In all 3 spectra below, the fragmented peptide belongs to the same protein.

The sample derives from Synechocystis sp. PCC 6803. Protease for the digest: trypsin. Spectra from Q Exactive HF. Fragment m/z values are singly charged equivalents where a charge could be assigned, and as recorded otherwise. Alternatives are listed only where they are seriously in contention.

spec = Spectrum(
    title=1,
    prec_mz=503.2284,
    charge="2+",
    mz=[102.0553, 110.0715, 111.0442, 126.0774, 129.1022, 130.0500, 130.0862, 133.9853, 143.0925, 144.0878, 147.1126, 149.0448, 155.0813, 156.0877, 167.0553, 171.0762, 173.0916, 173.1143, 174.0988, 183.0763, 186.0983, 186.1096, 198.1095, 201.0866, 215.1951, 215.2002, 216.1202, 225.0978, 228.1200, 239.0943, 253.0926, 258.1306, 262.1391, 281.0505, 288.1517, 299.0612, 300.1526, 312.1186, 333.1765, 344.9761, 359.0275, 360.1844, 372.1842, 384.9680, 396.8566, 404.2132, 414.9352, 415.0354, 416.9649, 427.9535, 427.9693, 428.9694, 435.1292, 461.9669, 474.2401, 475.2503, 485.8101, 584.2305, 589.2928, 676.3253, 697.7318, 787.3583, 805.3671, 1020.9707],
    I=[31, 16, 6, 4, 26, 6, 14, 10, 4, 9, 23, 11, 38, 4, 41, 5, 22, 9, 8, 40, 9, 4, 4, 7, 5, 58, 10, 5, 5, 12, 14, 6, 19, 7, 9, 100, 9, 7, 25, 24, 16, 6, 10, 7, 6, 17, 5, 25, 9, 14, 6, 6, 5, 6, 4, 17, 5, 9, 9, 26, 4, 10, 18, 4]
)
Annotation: 102.0553 (a1); 129.1022 (y1-H2O); 130.0862 (y1-NH3); 147.1126 (y1); 173.0916 (a2); 183.0763 (b2-H2O); 201.0866 (b2); 262.1391 (y2); 312.1186 (b3-H2O); 333.1765 (y3); 404.2132 (y4); 475.2503 (y5); 584.2305 (b6-H2O); 589.2928 (y6); 676.3253 (y7); 787.3583 (y8-H2O); 805.3671 (y8)
Best hit: EAESNAAADK
Confidence: 99%
Other candidates: none

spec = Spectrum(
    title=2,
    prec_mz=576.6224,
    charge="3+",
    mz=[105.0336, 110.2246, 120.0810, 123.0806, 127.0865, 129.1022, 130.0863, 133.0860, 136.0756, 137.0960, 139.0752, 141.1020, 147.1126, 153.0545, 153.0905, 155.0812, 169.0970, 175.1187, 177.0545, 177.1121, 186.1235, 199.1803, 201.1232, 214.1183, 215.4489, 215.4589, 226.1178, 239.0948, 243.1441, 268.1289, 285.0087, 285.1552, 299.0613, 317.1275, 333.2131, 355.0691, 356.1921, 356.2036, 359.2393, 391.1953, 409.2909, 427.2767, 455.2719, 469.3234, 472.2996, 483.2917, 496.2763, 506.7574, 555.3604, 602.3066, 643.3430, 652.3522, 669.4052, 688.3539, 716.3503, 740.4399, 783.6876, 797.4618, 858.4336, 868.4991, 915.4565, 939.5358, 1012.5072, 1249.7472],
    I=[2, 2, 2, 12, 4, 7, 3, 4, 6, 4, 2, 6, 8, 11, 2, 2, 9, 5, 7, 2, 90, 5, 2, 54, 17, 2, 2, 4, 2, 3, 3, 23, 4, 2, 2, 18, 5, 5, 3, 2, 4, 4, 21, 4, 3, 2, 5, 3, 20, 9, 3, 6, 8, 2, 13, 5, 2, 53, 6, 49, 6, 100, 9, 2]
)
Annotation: 120.0810 (imm F); 129.1022 (y1-H2O); 130.0863 (y1-NH3); 136.0756 (imm Y); 147.1126 (y1); 333.2131 (y3); 356.2036 (b3); 427.2767 (a4); 455.2719 (b4); 496.2763 (y4); 506.7574 (y9^2); 602.3066 (b5); 643.3430 (y5); 652.3522 (b6-CH4SO); 688.3539 (a6); 716.3503 (b6); 858.4336 (y7); 915.4565 (y8); 1012.5072 (y9)
Best hit: RQAVM(+15.99)NPGNTFYSVK
Confidence: 99%
Other candidates: none

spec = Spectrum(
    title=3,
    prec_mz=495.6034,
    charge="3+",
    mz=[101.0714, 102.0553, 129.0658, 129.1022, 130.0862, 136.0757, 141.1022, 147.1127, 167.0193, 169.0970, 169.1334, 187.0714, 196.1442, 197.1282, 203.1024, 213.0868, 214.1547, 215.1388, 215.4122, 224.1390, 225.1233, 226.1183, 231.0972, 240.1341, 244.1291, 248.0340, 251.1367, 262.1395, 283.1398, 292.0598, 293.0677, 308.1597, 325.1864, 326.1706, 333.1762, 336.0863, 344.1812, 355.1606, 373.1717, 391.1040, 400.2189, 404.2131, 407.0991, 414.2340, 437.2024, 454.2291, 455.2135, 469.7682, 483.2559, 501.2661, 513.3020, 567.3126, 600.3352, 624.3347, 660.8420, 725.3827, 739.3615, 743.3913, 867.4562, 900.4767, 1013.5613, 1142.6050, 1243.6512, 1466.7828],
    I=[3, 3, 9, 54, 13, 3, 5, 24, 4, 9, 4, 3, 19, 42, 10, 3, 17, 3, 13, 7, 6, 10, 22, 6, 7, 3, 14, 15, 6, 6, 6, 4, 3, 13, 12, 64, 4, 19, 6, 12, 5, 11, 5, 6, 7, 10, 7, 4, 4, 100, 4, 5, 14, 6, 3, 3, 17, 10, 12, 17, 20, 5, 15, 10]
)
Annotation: 101.0714 (a1); 102.0553 (imm E); 129.1022 (y1-H2O); 130.0862 (y1-NH3); 141.1022 (int(PA-CO)); 147.1127 (y1); 169.0970 (int(PA)); 169.1334 (int(VP-CO)); 187.0714 (int(AD)); 197.1282 (int(VP)); 203.1024 (int(TE-CO)); 213.0868 (int(TE-H2O)); 214.1547 (a2); 215.1388 (int(IT)); 224.1390 (b2-H2O); 225.1233 (b2-NH3); 231.0972 (int(TE)); 240.1341 (int(PAA)); 244.1291 (y2-H2O); 251.1367 (y5^2); 262.1395 (y2); 325.1864 (b3-H2O); 326.1706 (b3-NH3); 333.1762 (y3); 344.1812 (int(ITE)); 355.1606 (int(PAAD)); 400.2189 (int(GDKV)); 404.2131 (y4); 414.2340 (int(LGDK)); 454.2291 (b4-H2O); 455.2135 (b4-NH3); 483.2559 (y5-H2O); 501.2661 (y5); 567.3126 (b5-H2O); 600.3352 (y6); 624.3347 (b6-H2O); 660.8420 (b13-H2O^2); 739.3615 (b7-H2O); 867.4562 (b8-H2O); 900.4767 (y9); 1013.5613 (y10); 1142.6050 (y11); 1243.6512 (y12)
Best hit: QITELGDKVPAADK
Confidence: 99%
Other candidates: none

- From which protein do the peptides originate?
  Chaperone protein DnaK2 (dnaK2, P22358).

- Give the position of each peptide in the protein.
  RQAVMNPGNTFYSVK (56-70), EAESNAAADK (513-522), QITELGDKVPAADK (544-557).

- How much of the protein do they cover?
  That is 39 of 636 residues, so 6%.